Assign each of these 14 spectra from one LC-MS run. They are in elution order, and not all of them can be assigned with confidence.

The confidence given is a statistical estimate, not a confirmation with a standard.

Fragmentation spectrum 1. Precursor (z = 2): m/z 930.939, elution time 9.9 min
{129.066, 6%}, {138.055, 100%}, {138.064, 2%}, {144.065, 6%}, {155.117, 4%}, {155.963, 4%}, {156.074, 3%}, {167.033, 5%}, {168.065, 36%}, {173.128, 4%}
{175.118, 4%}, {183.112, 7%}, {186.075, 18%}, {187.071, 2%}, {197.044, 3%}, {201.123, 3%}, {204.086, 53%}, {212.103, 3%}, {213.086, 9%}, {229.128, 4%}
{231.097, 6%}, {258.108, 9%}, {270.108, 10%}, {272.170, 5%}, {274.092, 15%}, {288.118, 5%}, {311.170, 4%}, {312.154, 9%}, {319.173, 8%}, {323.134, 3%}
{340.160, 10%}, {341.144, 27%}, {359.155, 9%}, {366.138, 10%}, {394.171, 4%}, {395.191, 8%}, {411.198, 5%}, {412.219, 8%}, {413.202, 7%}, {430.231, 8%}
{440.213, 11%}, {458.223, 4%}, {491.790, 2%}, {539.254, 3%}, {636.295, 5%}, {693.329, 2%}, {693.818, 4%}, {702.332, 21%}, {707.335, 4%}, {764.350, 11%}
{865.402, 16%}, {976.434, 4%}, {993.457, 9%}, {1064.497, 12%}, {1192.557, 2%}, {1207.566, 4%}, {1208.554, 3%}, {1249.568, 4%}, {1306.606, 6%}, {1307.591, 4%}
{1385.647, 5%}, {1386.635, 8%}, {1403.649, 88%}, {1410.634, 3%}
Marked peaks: 175.118 is y1 | 319.173 is y3 | 636.295 is y6 | 707.335 is y7 | 764.350 is y8 | 865.402 is y9 | 993.457 is y10 | 1064.497 is y11 | 1192.557 is y12 | 1249.568 is y13 | 1306.606 is y14 | 1403.649 is y15 | 702.332 is y15(2+) | 129.066 is b2 | 258.108 is b3 | 359.155 is b4 | 458.223 is b5 | 976.434 is y10-NH3 | 1385.647 is y15-H2O | 1386.635 is y15-NH3 | 693.329 is y15-H2O(2+) | 693.818 is y15-NH3(2+) | 341.144 is b4-H2O | 440.213 is b5-H2O | 1207.566 is b14-H2O | 1208.554 is b14-NH3 | 430.231 is a5 | 173.128 is int TV-CO | 183.112 is int TV-H2O | 187.071 is int GE | 201.123 is int TV | 212.103 is int PGG | 213.086 is int ET-H2O | 231.097 is int ET | 270.108 is int GET-H2O | 288.118 is int GET | 311.170 is int VPGG | 340.160 is int PGGQ | 411.198 is int PGGQA | 539.254 is int PGGQAQ
Shortlist:
- AGETVPGGQAQTGASTESGR 0.99

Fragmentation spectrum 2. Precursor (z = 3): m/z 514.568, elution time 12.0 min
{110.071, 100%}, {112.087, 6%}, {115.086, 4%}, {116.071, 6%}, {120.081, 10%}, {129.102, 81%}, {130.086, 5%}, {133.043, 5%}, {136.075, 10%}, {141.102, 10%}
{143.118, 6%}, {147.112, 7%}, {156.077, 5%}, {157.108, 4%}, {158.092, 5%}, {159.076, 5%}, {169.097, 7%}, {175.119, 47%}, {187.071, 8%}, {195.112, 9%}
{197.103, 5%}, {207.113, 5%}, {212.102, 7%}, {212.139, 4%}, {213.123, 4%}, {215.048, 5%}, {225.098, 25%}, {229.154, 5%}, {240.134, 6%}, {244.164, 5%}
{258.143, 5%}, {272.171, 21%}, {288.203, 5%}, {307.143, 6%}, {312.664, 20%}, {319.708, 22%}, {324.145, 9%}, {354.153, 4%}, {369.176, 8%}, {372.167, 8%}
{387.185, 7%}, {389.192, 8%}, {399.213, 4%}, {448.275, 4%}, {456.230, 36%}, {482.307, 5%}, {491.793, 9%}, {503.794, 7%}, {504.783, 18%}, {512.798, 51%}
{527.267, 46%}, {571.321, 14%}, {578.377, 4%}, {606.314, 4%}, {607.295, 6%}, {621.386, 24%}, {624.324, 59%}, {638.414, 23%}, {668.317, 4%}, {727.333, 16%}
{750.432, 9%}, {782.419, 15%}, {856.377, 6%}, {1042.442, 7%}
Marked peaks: 175.119 is y1 | 399.213 is y3 | 456.230 is y4 | 527.267 is y5 | 624.324 is y6 | 312.664 is y6(2+) | 727.333 is y7 | 856.377 is y8 | 1042.442 is y10 | 225.098 is b2 | 372.167 is b3 | 157.108 is y1-H2O | 158.092 is y1-NH3 | 606.314 is y6-H2O | 607.295 is y6-NH3 | 354.153 is b3-H2O | 668.317 is b6-H2O | 197.103 is a2 | 141.102 is int PA-CO | 159.076 is int GE-CO | 169.097 is int PA | 187.071 is int GE | 110.071 is imm. H | 112.087 is imm. R-NH3 | 120.081 is imm. F
Shortlist:
- HSFKGEECPAGSHR 0.99

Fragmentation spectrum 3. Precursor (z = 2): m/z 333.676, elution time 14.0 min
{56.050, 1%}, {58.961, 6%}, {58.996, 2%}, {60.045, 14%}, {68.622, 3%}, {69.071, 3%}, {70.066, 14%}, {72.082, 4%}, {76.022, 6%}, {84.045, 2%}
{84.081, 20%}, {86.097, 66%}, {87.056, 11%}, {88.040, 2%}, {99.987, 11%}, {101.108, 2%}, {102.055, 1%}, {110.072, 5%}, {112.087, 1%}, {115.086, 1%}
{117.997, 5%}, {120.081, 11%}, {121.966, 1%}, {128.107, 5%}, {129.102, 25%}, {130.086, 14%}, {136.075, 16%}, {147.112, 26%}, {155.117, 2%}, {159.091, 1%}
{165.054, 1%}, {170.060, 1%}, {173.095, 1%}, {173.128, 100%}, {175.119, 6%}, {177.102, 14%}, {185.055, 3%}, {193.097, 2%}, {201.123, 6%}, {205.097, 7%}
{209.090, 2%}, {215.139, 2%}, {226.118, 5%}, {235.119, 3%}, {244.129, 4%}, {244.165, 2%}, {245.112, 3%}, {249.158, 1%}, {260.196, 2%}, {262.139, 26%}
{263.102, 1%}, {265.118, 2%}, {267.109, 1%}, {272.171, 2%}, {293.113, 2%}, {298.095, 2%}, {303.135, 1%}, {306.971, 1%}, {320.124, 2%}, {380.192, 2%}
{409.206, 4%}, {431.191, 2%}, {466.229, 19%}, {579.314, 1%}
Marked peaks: no assignments
Shortlist: unknown

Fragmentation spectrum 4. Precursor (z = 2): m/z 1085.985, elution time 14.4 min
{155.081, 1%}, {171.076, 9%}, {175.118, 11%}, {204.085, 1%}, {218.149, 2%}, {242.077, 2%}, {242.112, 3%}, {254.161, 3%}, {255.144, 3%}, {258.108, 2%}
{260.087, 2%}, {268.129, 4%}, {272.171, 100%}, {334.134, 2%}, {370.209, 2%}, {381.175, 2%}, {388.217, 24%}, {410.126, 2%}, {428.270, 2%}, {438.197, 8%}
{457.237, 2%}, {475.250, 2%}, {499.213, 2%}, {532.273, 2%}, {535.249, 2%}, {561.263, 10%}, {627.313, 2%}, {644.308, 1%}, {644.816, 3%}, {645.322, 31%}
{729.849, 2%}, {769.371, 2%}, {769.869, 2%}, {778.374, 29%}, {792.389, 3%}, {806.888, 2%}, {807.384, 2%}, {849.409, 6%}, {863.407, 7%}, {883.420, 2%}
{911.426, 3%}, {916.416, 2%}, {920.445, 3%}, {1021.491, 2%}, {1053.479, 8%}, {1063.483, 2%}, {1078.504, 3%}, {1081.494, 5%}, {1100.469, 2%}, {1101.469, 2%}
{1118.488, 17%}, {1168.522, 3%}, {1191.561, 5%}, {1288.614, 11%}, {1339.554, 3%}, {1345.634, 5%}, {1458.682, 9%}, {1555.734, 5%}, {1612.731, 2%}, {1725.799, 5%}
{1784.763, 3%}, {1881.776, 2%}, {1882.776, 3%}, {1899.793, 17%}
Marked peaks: 175.118 is y1 | 272.171 is y2 | 916.416 is y8 | 1053.479 is y9 | 561.263 is b5 | 1118.488 is b11 | 1784.763 is b17 | 1899.793 is b18 | 254.161 is y2-H2O | 255.144 is y2-NH3 | 1100.469 is b11-H2O | 1101.469 is b11-NH3 | 1881.776 is b18-H2O | 1882.776 is b18-NH3 | 155.081 is int GP
Shortlist:
- RSTTDCGGPKDHPLTCDDPR 0.90

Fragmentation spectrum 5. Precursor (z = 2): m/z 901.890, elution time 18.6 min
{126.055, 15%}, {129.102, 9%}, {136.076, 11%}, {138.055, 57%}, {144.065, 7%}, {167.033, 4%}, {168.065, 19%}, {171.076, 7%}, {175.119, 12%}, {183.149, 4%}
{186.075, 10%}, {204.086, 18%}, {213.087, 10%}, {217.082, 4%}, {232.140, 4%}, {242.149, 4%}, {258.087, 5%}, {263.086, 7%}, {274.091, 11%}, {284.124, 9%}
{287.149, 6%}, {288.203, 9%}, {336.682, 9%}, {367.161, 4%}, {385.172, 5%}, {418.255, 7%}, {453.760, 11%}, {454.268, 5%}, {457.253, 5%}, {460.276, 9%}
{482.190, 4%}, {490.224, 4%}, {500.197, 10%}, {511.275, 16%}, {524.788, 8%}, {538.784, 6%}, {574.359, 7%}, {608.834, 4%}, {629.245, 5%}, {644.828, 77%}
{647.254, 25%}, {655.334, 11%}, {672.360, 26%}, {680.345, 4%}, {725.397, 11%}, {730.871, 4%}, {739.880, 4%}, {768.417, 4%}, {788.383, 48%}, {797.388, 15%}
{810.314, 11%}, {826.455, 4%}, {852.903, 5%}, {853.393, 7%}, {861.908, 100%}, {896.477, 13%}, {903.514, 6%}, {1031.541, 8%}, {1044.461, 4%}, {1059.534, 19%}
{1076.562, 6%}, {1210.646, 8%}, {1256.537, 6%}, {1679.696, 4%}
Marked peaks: 175.119 is y1 | 490.224 is y4 | 1044.461 is y8 | 1256.537 is y10 | 136.076 is imm. Y
Shortlist:
- KQC(+57.02)EPDYYLDEADR via the M+1 peak 0.45
- anything else 0.55

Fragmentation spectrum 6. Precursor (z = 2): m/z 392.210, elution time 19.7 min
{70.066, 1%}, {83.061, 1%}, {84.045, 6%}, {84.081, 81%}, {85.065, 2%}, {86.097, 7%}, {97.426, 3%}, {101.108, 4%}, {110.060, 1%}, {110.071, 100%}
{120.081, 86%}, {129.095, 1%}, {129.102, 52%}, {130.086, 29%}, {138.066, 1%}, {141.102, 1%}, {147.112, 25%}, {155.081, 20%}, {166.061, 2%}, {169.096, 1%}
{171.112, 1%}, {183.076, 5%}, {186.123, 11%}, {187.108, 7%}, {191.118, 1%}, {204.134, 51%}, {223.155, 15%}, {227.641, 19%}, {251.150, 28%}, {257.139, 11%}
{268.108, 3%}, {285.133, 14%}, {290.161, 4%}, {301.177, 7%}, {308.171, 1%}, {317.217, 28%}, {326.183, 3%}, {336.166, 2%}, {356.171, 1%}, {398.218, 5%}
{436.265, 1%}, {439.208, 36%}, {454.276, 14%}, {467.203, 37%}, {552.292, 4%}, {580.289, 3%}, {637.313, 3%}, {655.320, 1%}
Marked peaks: no assignments
Shortlist: unidentified

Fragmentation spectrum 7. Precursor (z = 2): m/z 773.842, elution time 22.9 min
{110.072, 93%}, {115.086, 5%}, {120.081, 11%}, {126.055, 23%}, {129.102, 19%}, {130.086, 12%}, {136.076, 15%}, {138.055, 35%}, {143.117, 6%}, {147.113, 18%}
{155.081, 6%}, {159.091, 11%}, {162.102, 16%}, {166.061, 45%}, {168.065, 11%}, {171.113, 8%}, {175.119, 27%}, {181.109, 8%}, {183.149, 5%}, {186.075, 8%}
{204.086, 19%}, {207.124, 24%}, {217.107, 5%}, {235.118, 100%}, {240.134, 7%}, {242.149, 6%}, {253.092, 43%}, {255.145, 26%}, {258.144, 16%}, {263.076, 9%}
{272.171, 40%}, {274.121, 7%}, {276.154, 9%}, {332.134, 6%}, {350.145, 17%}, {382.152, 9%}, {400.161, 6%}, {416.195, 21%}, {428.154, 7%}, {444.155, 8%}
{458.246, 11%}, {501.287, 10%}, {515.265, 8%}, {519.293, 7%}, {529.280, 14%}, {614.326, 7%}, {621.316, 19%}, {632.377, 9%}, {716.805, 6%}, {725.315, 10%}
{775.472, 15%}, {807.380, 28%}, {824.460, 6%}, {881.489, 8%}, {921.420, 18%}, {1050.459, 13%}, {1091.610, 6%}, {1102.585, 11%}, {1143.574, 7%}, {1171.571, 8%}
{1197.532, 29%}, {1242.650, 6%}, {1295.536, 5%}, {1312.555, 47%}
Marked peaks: 175.119 is y1 | 272.171 is y2 | 458.246 is y3 | 621.316 is y4 | 807.380 is y6 | 921.420 is y7 | 1050.459 is y8 | 1197.532 is y9 | 1312.555 is y10 | 725.315 is y11(2+) | 235.118 is b2 | 350.145 is b3 | 255.145 is y2-NH3 | 1295.536 is y10-NH3 | 716.805 is y11-NH3(2+) | 217.107 is b2-H2O | 332.134 is b3-H2O | 207.124 is a2 | 253.092 is int HD | 400.161 is int HDF | 110.072 is imm. H | 120.081 is imm. F | 136.076 is imm. Y | 159.091 is imm. W
Shortlist:
- PHDFENGEYWPR 0.99

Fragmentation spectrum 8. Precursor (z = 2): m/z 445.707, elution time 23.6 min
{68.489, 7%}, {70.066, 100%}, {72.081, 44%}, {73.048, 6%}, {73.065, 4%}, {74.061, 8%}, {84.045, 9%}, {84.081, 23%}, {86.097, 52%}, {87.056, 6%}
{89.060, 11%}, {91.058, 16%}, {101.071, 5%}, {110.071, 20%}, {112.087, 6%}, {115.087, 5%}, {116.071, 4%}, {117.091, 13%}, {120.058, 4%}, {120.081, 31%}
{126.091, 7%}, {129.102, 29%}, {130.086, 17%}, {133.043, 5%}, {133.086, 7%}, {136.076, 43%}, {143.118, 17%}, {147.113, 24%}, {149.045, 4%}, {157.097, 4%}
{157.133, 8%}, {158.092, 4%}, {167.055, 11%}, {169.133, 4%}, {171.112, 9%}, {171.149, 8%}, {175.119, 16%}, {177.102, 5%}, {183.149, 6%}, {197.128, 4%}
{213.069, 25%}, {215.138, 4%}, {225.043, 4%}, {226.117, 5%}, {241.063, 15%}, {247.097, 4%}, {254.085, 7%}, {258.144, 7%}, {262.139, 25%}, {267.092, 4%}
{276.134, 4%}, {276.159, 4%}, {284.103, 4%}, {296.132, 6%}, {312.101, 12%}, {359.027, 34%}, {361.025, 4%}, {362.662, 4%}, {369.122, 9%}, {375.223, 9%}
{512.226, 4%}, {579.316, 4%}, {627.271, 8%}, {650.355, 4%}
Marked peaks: 147.113 is y1 | 262.139 is y2 | 375.223 is y3 | 579.316 is y5 | 650.355 is y6 | 241.063 is b2 | 312.101 is b3 | 369.122 is b4 | 129.102 is y1-H2O | 130.086 is y1-NH3 | 213.069 is a2 | 284.103 is a3 | 226.117 is int PAG | 276.134 is int AGF | 70.066 is imm. P | 84.081 is imm. K-NH3 | 86.097 is imm. L/I | 120.081 is imm. F
Shortlist:
- C(+39.99)PAGFIDK 0.75
- anything else 0.25

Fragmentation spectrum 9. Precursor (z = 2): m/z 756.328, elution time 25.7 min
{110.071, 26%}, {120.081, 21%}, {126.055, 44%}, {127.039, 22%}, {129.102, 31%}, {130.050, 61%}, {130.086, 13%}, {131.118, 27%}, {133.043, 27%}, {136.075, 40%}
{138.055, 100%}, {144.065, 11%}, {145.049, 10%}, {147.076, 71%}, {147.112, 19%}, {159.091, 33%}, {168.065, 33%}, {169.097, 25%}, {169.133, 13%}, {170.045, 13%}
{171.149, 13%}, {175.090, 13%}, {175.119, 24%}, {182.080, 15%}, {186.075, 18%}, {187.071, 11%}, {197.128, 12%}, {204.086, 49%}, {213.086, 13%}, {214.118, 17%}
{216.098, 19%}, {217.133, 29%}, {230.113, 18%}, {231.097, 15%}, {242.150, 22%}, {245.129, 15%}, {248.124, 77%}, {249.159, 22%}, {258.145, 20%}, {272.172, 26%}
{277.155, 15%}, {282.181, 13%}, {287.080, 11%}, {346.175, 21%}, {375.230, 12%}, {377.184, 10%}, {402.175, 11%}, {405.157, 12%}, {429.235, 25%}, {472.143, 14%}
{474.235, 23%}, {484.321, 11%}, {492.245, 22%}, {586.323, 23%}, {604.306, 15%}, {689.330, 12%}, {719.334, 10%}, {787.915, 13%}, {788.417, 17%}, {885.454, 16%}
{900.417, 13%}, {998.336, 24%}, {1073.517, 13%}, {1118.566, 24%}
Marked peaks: 147.076 is y1 | 248.124 is y2 | 492.245 is y4 | 242.150 is b2 | 130.050 is y1-NH3 | 230.113 is y2-H2O | 231.097 is y2-NH3 | 377.184 is y3-H2O | 474.235 is y4-H2O | 216.098 is int SGA | 346.175 is int PFT | 402.175 is int SGAW | 405.157 is int C(+57.02)PF | 120.081 is imm. F | 133.043 is imm. C(cam) | 159.091 is imm. W
Shortlist:
- LQSGAWGC(+57.02)C(+57.02)PFTQ 0.80
- anything else 0.20

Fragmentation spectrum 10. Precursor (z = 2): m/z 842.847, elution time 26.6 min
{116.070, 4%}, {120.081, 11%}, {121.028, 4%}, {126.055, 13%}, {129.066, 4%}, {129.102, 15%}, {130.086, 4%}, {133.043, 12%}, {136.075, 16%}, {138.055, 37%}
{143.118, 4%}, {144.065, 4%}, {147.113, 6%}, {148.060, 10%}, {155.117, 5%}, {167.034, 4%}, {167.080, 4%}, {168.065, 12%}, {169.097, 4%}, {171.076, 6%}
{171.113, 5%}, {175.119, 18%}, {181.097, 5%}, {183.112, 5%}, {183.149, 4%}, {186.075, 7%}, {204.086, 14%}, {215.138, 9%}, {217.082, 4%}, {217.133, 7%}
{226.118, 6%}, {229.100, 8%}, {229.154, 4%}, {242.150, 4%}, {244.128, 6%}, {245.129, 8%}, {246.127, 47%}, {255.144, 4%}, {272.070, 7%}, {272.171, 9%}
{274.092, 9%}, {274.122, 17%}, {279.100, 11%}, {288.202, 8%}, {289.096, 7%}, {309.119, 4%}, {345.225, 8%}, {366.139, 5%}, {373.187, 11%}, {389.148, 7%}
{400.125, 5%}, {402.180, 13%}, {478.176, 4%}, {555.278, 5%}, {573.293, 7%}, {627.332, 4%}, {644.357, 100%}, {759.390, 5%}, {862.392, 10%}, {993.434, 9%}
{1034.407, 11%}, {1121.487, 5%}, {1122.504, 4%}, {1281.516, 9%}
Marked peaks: 148.060 is y1 | 279.100 is y2 | 217.082 is b2 | 573.293 is b5 | 1034.407 is b9 | 389.148 is y3-H2O | 555.278 is b5-H2O | 120.081 is imm. F | 133.043 is imm. C(cam)
Shortlist:
- TDDKIC(+57.02)DADPFQME 0.75
- anything else 0.25

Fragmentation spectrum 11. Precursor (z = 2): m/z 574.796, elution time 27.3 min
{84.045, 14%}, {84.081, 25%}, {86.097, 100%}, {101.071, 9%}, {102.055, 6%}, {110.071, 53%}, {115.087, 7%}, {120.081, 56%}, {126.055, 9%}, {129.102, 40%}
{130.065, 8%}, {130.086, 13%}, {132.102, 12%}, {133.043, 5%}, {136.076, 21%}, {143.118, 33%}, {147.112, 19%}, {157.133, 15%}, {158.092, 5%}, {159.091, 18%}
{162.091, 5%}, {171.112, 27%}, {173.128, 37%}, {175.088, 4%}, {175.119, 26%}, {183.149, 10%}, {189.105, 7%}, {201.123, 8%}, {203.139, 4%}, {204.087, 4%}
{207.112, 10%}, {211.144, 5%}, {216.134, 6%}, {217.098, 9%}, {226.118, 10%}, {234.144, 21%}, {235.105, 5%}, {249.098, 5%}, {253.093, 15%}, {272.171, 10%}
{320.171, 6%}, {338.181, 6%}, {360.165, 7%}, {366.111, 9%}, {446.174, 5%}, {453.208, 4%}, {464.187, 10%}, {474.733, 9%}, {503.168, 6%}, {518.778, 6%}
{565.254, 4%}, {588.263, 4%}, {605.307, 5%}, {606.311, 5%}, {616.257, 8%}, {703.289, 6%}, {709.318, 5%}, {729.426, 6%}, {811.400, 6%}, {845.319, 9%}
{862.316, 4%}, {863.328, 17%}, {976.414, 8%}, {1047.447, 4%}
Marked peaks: 147.112 is y1 | 234.144 is y2 | 811.400 is y7 | 474.733 is y8(2+) | 201.123 is b2 | 338.181 is b3 | 453.208 is b4 | 703.289 is b6 | 129.102 is y1-H2O | 130.086 is y1-NH3 | 216.134 is y2-H2O | 320.171 is b3-H2O | 173.128 is a2 | 253.093 is int HD | 366.111 is int DFC | 503.168 is int HDFC | 84.081 is imm. K-NH3 | 86.097 is imm. L/I | 110.071 is imm. H | 120.081 is imm. F
Shortlist:
- SIHDFCLVSK 0.99

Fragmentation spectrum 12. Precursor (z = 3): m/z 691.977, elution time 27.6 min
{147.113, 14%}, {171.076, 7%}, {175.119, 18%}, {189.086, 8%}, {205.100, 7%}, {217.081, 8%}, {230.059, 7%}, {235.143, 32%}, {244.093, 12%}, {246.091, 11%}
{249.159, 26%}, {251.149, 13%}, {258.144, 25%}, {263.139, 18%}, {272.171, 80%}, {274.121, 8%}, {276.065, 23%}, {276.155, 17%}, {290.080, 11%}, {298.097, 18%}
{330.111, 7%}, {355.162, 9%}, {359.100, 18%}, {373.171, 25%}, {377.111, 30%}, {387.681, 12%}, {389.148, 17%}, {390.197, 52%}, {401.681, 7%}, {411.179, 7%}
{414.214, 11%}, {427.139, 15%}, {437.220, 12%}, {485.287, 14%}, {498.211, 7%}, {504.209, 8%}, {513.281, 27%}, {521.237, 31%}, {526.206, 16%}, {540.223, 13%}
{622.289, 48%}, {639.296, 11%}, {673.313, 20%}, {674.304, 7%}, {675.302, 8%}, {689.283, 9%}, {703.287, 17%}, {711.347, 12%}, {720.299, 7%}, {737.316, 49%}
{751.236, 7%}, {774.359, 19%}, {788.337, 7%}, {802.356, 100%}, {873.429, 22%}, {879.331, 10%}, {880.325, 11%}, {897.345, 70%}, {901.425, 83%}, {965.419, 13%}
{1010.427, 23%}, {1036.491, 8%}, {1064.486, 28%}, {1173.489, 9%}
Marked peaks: 147.113 is y1 | 276.155 is y2 | 390.197 is y3 | 521.237 is y4 | 622.289 is y5 | 737.316 is y6 | 897.345 is y7 | 1010.427 is y8 | 1173.489 is y9 | 263.139 is b2 | 513.281 is b4 | 673.313 is b5 | 802.356 is b6 | 401.681 is b6(2+) | 901.425 is b7 | 1064.486 is b8 | 258.144 is y2-H2O | 373.171 is y3-NH3 | 504.209 is y4-NH3 | 879.331 is y7-H2O | 880.325 is y7-NH3 | 235.143 is a2 | 485.287 is a4 | 774.359 is a6 | 873.429 is a7 | 1036.491 is a8 | 189.086 is int DT-CO | 217.081 is int DT | 244.093 is int NE | 246.091 is int MN | 251.149 is int LH | 274.121 is int LC(+57.02) | 276.065 is int C(+57.02)D | 290.080 is int C(+57.02)E | 298.097 is int HC(+57.02) | 359.100 is int C(+57.02)DT-H2O | 377.111 is int C(+57.02)DT | 389.148 is int C(+57.02)EV | 411.179 is int LHC(+57.02) | 414.214 is int YLH | 427.139 is int HC(+57.02)E | 526.206 is int HC(+57.02)EV | 540.223 is int LHC(+57.02)E
Shortlist:
- VYLHC(+57.02)EVYLC(+57.02)DTMNEK 0.99

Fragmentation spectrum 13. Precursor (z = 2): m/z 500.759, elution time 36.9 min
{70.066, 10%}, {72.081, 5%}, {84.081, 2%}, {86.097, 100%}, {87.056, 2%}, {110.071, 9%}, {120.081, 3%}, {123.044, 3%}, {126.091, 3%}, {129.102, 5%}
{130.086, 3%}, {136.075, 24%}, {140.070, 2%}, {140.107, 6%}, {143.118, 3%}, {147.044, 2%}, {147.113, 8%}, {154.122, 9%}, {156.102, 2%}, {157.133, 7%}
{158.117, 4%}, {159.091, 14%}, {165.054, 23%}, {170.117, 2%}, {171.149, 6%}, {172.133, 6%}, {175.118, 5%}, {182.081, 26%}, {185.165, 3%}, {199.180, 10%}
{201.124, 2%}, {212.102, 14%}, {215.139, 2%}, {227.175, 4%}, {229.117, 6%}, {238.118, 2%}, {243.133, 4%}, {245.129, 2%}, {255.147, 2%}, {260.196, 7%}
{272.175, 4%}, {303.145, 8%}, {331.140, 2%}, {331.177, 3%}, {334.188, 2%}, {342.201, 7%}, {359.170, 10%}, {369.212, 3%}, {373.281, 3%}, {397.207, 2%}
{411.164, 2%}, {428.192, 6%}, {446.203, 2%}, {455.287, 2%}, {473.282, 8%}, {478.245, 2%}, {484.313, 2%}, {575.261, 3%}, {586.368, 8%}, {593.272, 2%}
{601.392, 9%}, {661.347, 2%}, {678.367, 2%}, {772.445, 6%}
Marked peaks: 182.081 is y1 | 245.129 is b2 | 359.170 is b3 | 593.272 is b5 | 575.261 is b5-H2O | 331.177 is a3 | 199.180 is int IL-CO | 201.124 is int SI | 212.102 is int PN | 227.175 is int IL | 446.203 is int PNFS | 70.066 is imm. P | 86.097 is imm. L/I | 87.056 is imm. N | 120.081 is imm. F | 136.075 is imm. Y
Shortlist:
- FPNFSILY 0.45
- anything else 0.55

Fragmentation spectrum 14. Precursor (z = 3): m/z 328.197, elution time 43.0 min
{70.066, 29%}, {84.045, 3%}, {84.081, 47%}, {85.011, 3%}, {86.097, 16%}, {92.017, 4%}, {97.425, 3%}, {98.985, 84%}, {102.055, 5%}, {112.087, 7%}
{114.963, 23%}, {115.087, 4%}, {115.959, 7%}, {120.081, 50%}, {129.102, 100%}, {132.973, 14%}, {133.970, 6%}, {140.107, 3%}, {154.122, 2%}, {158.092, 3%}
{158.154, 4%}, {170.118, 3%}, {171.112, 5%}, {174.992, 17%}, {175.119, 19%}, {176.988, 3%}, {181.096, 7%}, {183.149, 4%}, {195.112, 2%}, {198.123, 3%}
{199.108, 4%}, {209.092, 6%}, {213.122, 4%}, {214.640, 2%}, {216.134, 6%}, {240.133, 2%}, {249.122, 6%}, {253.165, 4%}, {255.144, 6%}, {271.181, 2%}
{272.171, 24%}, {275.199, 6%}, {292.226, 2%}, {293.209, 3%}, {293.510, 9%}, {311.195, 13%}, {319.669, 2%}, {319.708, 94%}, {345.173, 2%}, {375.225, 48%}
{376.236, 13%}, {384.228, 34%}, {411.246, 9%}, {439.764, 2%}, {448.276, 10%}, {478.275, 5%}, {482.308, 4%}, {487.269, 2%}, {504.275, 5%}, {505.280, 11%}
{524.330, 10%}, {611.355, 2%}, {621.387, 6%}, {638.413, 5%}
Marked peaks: 175.119 is y1 | 272.171 is y2 | 214.640 is y3(2+) | 271.181 is y4(2+) | 638.413 is y5 | 319.708 is y5(2+) | 384.228 is y6(2+) | 448.276 is y7(2+) | 216.134 is b2 | 345.173 is b3 | 158.092 is y1-NH3 | 255.144 is y2-NH3 | 411.246 is y3-NH3 | 524.330 is y4-NH3 | 621.387 is y5-NH3 | 311.195 is y5-NH3(2+) | 375.225 is y6-H2O(2+) | 439.764 is y7-NH3(2+) | 198.123 is b2-H2O | 199.108 is b2-NH3 | 70.066 is imm. P | 84.045 is imm. E-H2O | 84.081 is imm. K-NH3 | 86.097 is imm. L/I | 102.055 is imm. E | 112.087 is imm. R-NH3
Shortlist:
- SKEPLRPR 0.99

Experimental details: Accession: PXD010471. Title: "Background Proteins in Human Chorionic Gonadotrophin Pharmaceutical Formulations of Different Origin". Sample origin: Homo sapiens. The digesting enzyme was trypsin. Instrument: Q Exactive (fragmentation by HCD).